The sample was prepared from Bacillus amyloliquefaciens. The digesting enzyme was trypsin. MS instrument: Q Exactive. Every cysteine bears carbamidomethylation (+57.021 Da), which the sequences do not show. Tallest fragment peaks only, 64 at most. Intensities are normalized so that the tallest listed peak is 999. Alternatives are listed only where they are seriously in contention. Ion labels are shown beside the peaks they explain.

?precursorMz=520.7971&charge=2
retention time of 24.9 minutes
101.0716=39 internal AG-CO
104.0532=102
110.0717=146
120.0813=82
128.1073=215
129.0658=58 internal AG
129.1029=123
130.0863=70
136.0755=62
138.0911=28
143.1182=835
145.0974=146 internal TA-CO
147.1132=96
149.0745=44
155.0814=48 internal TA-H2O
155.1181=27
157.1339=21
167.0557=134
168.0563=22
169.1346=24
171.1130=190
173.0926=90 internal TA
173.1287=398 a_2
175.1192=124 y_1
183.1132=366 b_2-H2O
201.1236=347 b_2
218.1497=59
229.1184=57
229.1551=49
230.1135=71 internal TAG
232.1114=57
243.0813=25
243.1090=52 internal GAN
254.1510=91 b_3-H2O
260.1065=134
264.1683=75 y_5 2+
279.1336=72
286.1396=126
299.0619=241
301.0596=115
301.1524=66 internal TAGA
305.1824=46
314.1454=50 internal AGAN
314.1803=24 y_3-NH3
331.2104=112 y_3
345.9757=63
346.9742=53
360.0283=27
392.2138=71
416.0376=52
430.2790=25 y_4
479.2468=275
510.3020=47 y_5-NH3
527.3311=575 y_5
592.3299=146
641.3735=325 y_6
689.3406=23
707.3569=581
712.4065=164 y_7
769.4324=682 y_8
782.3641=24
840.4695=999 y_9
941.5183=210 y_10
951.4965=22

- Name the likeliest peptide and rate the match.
  VTAGANPVGVR
How sure: 99%